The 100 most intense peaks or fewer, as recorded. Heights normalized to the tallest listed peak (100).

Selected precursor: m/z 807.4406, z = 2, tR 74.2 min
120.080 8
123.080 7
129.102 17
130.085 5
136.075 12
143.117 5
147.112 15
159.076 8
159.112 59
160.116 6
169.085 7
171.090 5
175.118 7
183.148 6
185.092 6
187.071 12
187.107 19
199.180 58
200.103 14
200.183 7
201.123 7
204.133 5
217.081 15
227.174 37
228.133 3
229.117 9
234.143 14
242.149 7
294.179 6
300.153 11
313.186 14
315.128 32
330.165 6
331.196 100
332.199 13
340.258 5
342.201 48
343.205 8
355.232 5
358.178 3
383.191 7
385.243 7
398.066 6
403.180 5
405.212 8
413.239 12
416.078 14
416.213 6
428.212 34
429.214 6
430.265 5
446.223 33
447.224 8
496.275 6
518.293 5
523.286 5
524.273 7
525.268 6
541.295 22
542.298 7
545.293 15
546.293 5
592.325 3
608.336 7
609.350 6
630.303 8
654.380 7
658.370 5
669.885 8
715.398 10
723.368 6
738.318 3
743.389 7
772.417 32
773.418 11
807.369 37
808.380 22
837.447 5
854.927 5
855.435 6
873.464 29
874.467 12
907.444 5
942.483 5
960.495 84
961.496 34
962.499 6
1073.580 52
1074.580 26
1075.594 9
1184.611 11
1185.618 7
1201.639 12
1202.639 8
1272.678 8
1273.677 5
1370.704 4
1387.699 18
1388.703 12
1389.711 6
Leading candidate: LLDAQLSTGGIVDPSK
Chance of being right: 99%
PTMs: none; Chemical formula: C70H120N18O25; Theoretical neutral mass: 1612.8672 Da; Precursor mass error: -0.3 ppm; Cleavages seen: 14 of 15; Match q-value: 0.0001; Species: Mus musculus
Peak identities:
ion	m/z
y3	331.196
y10	960.495
a2	199.180
y11	1073.580
b3	342.201
b2	227.174
y4-H2O	428.212
y10 isotope	961.496
y4	446.223
y8	772.417
int(DAQ)	315.128
y9	873.464
y11 isotope	1074.580
b5	541.295
y14	1387.699
y1-H2O	129.102
y1	147.112
y5	545.293
y3-H2O	313.186
int(AQ)	200.103
y2	234.143
y3 isotope	332.199
int(DA)	187.071
y14 isotope	1388.703
y12	1201.639
y9 isotope	874.467
b4	413.239
y8 isotope	773.418
int(LDA)	300.153
y12-NH3	1184.611
y7	715.398
int(LD)	229.117
b3 isotope	343.205
y4 isotope	447.224
int(TG)	159.076
y13	1272.678
y12 isotope	1202.639
b5 isotope	542.298
b6	654.380
int(LS)	201.123
y12-NH3 isotope	1185.618
a2 isotope	200.183
a4	385.243
b5-NH3	524.273
int(QL)	242.149
y14 2nd isotope	1389.711
y4-H2O isotope	429.214
y10 2nd isotope	962.499
int(PS)	185.092
b5-H2O	523.286
y5 isotope	546.293
y13 isotope	1273.677
y10-H2O	942.483
y1-NH3	130.085
y6	658.370
int(GGI)	228.133

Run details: Taxon: Mus musculus. Digestion of the proteins employed trypsin. Instrument for these spectra: Q Exactive Plus.